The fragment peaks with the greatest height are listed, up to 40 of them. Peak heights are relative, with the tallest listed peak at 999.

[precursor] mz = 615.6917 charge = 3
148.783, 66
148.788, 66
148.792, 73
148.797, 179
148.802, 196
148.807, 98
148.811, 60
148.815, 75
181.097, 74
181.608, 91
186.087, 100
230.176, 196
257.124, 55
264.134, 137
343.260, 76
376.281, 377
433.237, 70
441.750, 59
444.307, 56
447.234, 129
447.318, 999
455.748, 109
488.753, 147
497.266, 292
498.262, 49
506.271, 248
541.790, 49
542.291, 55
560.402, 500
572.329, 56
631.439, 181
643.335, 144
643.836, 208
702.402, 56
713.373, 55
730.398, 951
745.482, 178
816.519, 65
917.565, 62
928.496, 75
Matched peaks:
376.28 → y1 +K(+229.16)
447.32 → y2 +A
560.40 → y3 +I
631.44 → y4 +A
745.48 → y5 +N
816.52 → y6 +A
917.57 → y7 +T
343.26 → b1 +(+229.16)-L
444.31 → b2 +T
730.40 → b5 +GDN
928.50 → b7 +PT
713.37 → b5-NH3
702.40 → a5
186.09 → AN internal
ID: (+229.16)-LTGDNPTTANAIAK(+229.16) [confident, 99%]
PTMs: a TMT 6/10/11-plex tag on the N-terminus and a TMT 6/10/11-plex tag on K14 | Molecular formula: C74[13C]8H139N19[15N]2O26 | Calculated mass: 1844.0409 Da | Intensity explained: 56% | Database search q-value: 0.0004 | From protein: Copper-exporting P-type ATPase (copA, Q8XD24) | Residues the ladder does not order: G3-N5, P6-T7

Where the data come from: Sample from Escherichia coli. Protease used: trypsin. Fragmentation was carried out by HCD, with Orbitrap Fusion as the instrument.